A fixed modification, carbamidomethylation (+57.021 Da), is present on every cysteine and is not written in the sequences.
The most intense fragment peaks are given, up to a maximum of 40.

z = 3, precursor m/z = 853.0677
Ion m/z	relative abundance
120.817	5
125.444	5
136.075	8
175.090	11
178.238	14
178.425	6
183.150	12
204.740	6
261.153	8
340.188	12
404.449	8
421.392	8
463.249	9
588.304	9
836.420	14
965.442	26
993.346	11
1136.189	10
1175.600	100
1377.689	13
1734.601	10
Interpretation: MATTETEDTTVTTPIEMLETTNK [90%]
PTMs: none | Cleavages seen: 6 of 22 | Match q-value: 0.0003 | From protein: Nesprin-1-like isoform X1 (LOC113497210, A0A7E5VVT2) | Location: 13413-13435 | Protein's organism: Trichoplusia ni | Observed mass: 2556.181 Da
Annotated peaks: a2 (175.090) | y2 (261.153) | internal PIE (340.188) | y4 (463.249) | y10++ (588.304) | y7 (836.420) | y8 (965.442) | y10 (1175.600) | y12 (1377.689)

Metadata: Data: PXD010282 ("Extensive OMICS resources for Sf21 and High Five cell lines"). Organisms in this study: Spodoptera frugiperda and Trichoplusia ni. Conditions of this sample: strain: High Five; material: cells; extract: tryptic peptides, high pH reversed-phase prefractionated; method: MaxQuant Andromeda peak list, HCD FTMS. Peptides were generated by digestion with trypsin. The peak lists were processed by MaxQuant, which moves fragments of known charge to their 1+ m/z.